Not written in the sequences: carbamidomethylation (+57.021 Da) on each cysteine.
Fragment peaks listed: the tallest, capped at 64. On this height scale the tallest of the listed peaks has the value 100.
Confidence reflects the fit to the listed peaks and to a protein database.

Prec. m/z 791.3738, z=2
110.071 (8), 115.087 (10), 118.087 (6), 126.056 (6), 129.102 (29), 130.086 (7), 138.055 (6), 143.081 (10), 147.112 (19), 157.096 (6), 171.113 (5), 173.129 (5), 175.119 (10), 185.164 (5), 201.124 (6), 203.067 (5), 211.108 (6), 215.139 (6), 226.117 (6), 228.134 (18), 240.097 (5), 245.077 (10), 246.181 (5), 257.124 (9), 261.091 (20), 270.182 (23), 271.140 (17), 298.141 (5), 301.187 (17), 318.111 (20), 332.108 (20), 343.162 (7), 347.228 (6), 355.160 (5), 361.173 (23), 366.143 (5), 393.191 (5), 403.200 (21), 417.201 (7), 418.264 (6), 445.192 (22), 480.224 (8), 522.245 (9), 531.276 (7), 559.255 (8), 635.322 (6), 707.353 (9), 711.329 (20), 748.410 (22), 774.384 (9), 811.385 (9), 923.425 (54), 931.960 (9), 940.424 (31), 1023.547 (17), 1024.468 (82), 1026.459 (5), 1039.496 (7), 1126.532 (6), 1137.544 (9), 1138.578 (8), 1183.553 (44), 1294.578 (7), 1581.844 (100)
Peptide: ISDELTSENLSSMR
Probability: 99%
Mods: none; Formula: C63H108N18O27S; Calculated monoisotopic mass: 1580.7352 Da; Precursor error: -1.4 ppm; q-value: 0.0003; Precursor neutral mass: 1580.733 Da; Order not fixed by the main ion series: I1-S2, D3-E4, S7-E8, N9-L10, S12-M13
What each peak is: a2 = 173.13, y1 = 175.12, b2 = 201.12, b3-H2O = 298.14, internal SDE = 332.11, y3 = 393.19, a4 = 417.20, b4 = 445.19, y4 = 480.22, y6 = 707.35, y8 = 923.43, y9 = 1024.47, y10 = 1137.54

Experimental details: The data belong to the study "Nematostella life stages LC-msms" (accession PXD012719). The origin of the sample is Nematostella vectensis. Proteins were proteolysed with trypsin. Mass spectrometer used: Q Exactive. The software merged each recognised isotope cluster into one peak at charge 1.